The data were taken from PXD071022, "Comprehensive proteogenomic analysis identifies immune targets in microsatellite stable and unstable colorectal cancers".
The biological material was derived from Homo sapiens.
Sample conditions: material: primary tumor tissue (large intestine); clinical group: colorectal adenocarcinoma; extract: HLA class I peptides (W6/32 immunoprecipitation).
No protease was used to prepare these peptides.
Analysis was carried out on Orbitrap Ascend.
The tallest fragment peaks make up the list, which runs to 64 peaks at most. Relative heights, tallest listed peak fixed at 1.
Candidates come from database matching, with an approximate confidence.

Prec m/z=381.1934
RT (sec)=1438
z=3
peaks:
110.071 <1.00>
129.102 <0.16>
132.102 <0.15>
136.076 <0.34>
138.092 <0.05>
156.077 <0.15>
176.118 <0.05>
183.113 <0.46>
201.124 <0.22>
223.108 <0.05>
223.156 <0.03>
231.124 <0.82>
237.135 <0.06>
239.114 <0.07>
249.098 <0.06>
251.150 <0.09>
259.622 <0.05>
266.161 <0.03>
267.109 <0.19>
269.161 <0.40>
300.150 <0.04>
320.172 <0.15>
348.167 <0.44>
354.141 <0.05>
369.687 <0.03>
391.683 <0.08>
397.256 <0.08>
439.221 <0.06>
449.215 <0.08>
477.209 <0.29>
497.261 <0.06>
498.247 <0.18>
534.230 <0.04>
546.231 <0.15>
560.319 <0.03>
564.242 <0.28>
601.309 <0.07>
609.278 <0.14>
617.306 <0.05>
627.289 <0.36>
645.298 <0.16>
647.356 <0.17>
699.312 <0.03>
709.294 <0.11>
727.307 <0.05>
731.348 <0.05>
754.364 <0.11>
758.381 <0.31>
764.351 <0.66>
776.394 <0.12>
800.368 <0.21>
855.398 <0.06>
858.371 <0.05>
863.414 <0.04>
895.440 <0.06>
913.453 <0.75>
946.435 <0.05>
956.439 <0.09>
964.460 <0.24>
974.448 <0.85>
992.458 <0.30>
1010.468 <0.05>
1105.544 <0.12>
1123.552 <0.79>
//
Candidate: EVHESYKHL - 0.99
Mods: none; Monoisotopic mass: 1140.5564 Da; Precursor mass error: +1.7 ppm; Share of listed intensity explained: 47%; Bonds covered: 7 of 8; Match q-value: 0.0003
Fragment matches:
110.07,H immonium
132.10,y1
136.08,Y immonium
201.12,a2
237.14,internal-VH
239.11,internal-HE-CO
249.10,internal-HE-H2O
251.15,y2-H2O
266.16,internal-KH
267.11,internal-HE
269.16,y2
348.17,b3-H2O
354.14,internal-HES
397.26,y3
477.21,b4-H2O
498.25,y8-NH3^2
560.32,y4
564.24,b5-H2O
647.36,y5
727.31,b6-H2O
758.38,y6-H2O
776.39,y6
855.40,b7-H2O
895.44,y7-H2O
913.45,y7
992.46,b8-H2O
1010.47,b8